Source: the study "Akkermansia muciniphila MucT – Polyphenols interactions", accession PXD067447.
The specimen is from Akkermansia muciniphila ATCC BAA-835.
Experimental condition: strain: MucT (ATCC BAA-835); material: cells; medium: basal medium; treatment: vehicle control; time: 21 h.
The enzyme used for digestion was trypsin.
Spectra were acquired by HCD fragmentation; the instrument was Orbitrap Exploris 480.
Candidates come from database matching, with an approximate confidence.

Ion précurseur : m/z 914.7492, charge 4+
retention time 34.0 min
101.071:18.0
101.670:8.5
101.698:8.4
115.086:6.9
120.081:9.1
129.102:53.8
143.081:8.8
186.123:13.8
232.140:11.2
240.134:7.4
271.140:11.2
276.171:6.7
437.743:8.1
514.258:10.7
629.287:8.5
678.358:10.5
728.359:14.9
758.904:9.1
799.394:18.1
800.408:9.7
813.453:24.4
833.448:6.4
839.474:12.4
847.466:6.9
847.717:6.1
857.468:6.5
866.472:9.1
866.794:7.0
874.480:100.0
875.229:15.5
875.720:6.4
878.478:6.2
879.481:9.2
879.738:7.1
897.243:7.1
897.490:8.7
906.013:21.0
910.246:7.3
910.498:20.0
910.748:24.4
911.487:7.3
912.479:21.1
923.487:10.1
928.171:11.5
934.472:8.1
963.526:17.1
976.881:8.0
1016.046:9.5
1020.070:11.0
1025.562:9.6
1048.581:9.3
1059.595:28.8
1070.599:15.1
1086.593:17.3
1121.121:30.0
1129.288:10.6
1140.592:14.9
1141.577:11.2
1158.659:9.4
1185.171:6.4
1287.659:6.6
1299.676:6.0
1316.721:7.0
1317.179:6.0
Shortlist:
1. AAQKDDVAIIDFKTTLDGKPVAEAVGKPVGFLEGR [99%]
Modifications: none | Theoretical neutral mass: 3654.9621 Da | Precursor mass error: +1.5 ppm | Explained intensity: 74% | Cleavages seen: 22 of 34 | From protein: Trigger factor (tig, B2UQZ3) | Position in protein: 157-191 | Neutral mass: 3654.968 Da | Order taken from the database: G18-K19, P20-A24, G26-K27, P28-V29, G30-E33, G34-R35
Assigned peaks:
Imm-Q 101.071
a2 115.086
Imm-F 120.081
b2 143.081
int GK 186.123
y2 232.140
b3 271.140
int FK 276.171
y8++ 437.743
b5 514.258
b6 629.287
y6 678.358
b7 728.359
b14++ 758.904
b8 799.394
y16++ 813.453
b24+++ 833.448
y24+++ 839.474
b25+++ 866.472
y8 874.480
y18-NH3++ 897.490
y18++ 906.013
parent-H2O++++ 910.246
parent-NH3++++ 910.498
parent-NH3++++ M+1 910.748
b9 912.479
b17++ 923.487
b27+++ 928.171
y19++ 963.526
y28+++ 976.881
b19++ 1016.046
y20++ 1020.070
b10 1025.562
y10 1059.595
y21++ 1070.599
y31+++ 1086.593
y22++ 1121.121
y32+++ 1129.288
b11 1140.592
y11 1158.659
y23++ 1185.171
b12 1287.659